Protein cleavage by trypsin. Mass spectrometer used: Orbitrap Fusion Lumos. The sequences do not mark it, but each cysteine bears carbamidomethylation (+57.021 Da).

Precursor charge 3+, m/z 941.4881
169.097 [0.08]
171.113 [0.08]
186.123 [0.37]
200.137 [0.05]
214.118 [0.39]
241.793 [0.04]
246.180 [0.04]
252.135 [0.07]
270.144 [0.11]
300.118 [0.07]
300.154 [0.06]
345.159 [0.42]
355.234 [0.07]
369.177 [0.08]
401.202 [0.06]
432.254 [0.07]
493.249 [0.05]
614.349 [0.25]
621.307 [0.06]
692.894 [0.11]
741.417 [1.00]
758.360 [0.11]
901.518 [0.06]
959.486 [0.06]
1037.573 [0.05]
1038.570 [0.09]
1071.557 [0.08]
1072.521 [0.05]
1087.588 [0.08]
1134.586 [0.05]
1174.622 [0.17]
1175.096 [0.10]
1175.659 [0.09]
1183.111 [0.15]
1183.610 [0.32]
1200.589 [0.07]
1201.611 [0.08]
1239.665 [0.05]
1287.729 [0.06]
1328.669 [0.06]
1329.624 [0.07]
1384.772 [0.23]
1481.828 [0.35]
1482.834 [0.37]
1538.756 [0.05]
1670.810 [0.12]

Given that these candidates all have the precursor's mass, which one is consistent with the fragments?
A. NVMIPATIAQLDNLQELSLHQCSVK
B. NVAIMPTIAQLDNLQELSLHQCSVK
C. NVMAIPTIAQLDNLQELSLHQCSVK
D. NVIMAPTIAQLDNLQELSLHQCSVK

Candidate A.

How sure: 0.99
Ions assigned: 186.123 = a(2), 214.118 = b(2), 246.180 = y(2), 252.135 = int(PAT-H2O), 270.144 = int(PAT), 345.159 = b(3), 493.249 = y(4), 621.307 = y(5), 758.360 = y(6), 1071.557 = y(9), 1134.586 = y(20)++, 1174.622 = y(21)-NH3++, 1183.111 = y(21)++, 1183.610 = y(21)++ isotope, 1200.589 = y(10), 1239.665 = y(22)++, 1328.669 = y(11), 1538.756 = y(13)-NH3, 1670.810 = y(14)